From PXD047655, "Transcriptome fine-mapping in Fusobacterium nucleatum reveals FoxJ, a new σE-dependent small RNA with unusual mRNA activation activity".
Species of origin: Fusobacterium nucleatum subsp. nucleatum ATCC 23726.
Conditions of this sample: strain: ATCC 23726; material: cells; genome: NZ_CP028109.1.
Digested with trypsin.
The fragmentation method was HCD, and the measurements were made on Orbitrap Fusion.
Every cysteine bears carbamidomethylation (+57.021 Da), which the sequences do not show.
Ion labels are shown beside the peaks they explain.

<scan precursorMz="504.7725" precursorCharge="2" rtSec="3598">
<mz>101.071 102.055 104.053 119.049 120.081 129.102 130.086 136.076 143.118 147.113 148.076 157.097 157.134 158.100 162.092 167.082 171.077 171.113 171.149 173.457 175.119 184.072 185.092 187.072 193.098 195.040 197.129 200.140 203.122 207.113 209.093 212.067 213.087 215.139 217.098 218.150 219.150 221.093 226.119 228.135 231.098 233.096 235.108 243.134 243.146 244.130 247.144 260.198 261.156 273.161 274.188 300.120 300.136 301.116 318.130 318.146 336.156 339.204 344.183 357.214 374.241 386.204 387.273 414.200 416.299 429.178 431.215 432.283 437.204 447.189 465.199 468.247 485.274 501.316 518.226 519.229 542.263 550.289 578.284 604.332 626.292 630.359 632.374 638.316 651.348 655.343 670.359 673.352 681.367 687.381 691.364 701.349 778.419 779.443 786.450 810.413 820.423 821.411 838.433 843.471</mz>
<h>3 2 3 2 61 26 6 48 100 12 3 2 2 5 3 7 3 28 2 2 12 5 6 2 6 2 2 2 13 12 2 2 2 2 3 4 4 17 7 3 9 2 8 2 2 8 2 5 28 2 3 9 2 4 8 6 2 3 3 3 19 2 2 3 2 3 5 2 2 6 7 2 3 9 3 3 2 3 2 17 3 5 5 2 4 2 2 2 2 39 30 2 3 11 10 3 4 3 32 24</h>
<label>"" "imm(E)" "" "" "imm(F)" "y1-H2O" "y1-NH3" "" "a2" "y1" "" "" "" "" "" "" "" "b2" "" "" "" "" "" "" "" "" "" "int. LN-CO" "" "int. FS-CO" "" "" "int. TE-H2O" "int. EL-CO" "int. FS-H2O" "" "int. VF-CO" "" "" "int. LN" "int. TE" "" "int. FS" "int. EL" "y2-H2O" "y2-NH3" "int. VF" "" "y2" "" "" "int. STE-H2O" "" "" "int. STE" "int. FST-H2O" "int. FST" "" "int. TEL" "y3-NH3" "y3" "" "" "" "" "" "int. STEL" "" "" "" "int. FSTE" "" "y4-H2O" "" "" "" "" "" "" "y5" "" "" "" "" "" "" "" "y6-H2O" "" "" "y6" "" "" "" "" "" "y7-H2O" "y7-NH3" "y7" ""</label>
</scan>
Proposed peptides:
#1 AVFSTELNK (99%)
Modifications: none
Elemental formula: C45H73N11O15
Monoisotopic mass: 1007.5288 Da
Precursor mass error: +1.7 ppm
Backbone bonds with an ion: 6 of 8
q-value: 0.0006
Source protein: peptidylprolyl isomerase (HMPREF0397_0661, D5RBS6)
Residues: 504-512
Protein's organism: Fusobacterium nucleatum
Order taken from the database: A1-V2, T5-E6